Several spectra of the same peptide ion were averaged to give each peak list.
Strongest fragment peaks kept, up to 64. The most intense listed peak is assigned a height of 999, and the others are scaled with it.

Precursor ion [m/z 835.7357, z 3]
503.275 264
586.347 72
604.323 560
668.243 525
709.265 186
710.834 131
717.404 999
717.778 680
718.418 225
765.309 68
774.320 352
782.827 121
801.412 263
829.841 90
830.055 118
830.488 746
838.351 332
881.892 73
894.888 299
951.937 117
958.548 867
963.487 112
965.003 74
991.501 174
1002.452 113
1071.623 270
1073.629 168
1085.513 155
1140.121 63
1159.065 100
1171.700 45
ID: TSFDEC(+57.02)SHGNAEVLQIITDLQK (probable, 90%)
Mods: carbamidomethylation on C6 | Molecular formula: C106H169N29O39S | Calculated mass: 2504.1853 Da | Intensity explained: 83% | Residues whose order the peaks leave open: T1-S2, D4-E5, C6-E12, D19-K22
Explained peaks: y4 503.275 | y5 604.323 | y6 717.404 | y7 830.488 | y8 958.548 | y9 1071.623 | y17²⁺ 963.487 | y19²⁺ 1085.513 | y20²⁺ 1159.065 | b12²⁺ 668.243 | b13²⁺ 717.778 | b14²⁺ 774.320 | b15²⁺ 838.351 | b16²⁺ 894.888 | b13-NH3²⁺ 709.265 | b14-H2O²⁺ 765.309 | b15-NH3²⁺ 829.841 | parent-NH3³⁺ 830.055 | y6 iso1 718.418

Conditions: Biological source: Zea mays. Fragmentation used: CID.